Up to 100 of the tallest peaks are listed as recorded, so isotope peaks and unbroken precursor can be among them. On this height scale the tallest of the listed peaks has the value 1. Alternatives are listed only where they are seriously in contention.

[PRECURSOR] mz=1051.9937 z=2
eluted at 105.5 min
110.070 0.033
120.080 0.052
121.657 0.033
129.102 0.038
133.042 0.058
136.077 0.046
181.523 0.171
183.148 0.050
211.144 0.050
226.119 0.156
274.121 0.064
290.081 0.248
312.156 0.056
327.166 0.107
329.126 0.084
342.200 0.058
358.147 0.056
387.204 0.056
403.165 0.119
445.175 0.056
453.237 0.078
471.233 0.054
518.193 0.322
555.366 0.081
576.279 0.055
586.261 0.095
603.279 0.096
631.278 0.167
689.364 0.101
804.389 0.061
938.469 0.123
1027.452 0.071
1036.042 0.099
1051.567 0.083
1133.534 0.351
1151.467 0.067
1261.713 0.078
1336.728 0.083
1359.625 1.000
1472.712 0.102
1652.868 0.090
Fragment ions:
  576.279 y4
  689.364 y5 +L
  804.389 y6 +D
  1133.534 y9 +PTM
  1359.625 y11 +PE
  1472.712 y12 +L
  290.081 b2 +C[+57.0215]E
  403.165 b3 +L
  518.193 b4 +D
  631.278 b5 +L
  129.102 y1-H2O
  133.042 a1
  603.279 a5
  211.144 int(LP)
  342.200 int(LDL)
  445.175 int(PTMD)
Assignment: C[+57.0215]ELDLLPEPTMDLNEWK, firm
Bonds covered: 9 of 16; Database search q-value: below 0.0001; Protein: Elongation factor 1-gamma, putative (TGME49_300140, A0A125YG45); Protein's organism: Toxoplasma gondii; Neutral mass: 2101.973 Da

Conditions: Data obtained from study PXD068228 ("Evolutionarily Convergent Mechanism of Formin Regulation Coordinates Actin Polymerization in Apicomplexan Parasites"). The sample originates from Toxoplasma gondii ME49. Conditions of this sample: strain: ME49; extract: in-gel tryptic digest. Protein cleavage by trypsin. Data acquired on Orbitrap Eclipse.